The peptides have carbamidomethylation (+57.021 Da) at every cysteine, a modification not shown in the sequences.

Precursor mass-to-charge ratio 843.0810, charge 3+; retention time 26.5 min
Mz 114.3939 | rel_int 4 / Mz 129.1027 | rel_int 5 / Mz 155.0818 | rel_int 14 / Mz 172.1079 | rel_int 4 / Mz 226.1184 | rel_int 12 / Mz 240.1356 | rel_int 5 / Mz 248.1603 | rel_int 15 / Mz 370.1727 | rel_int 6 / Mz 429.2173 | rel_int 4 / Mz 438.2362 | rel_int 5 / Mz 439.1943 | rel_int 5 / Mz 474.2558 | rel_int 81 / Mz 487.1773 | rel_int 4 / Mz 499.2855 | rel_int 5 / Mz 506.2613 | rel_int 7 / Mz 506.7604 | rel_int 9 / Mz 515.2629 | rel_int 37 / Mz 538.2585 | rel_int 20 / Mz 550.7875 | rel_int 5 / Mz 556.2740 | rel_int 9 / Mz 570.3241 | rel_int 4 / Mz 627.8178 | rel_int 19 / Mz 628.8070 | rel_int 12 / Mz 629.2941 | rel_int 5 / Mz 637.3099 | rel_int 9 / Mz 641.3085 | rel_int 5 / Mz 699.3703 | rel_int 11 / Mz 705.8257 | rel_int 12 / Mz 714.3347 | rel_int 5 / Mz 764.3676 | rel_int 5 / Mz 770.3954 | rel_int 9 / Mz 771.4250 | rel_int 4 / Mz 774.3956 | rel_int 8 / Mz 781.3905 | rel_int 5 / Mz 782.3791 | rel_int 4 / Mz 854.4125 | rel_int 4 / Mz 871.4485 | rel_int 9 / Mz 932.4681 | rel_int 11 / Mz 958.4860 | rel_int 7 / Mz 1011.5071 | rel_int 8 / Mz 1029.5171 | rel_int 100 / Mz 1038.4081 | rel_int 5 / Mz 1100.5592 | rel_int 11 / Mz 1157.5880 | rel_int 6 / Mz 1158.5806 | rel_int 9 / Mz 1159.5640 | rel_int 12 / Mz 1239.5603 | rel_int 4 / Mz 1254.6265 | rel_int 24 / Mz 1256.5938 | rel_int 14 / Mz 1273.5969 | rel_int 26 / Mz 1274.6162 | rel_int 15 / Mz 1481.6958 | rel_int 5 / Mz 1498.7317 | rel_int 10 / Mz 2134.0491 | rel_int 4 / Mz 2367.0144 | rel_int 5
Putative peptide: KELQAEATSSNNPGAPGTNSVPETK, 0.99
Calculated monoisotopic mass: 2526.2198 Da; Precursor mass error: +0.5 ppm; Measured neutral mass: 2526.221 Da
Peak identities:
129.1027  y1-18
155.0818  internal-PG
226.1184  internal-PGA
240.1356  b2-18
248.1603  y2
370.1727  internal-PGTN
429.2173  y8-18^2+
474.2558  y4
499.2855  b4
506.2613  y10-18^2+
506.7604  y10-17^2+
515.2629  y10^2+
550.7875  y11^2+
556.2740  internal-PGTNSV
570.3241  b5
627.8178  y13^2+
637.3099  b12^2+
699.3703  b6
705.8257  b14-17^2+
714.3347  b14^2+
770.3954  b7
774.3956  y7
854.4125  b8-17
871.4485  b8
932.4681  y9
958.4860  b9
1011.5071  y10-18
1029.5171  y10
1100.5592  y11
1157.5880  y12
1159.5640  b11
1254.6265  y13
1256.5938  b12-17
1273.5969  b12
1481.6958  b15-17
1498.7317  b15

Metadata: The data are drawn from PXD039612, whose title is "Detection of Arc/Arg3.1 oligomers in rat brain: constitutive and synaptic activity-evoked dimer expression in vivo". This sample is of Rattus norvegicus origin. The proteins had been digested by trypsin. Instrument: Orbitrap Exploris 480; fragmentation: HCD.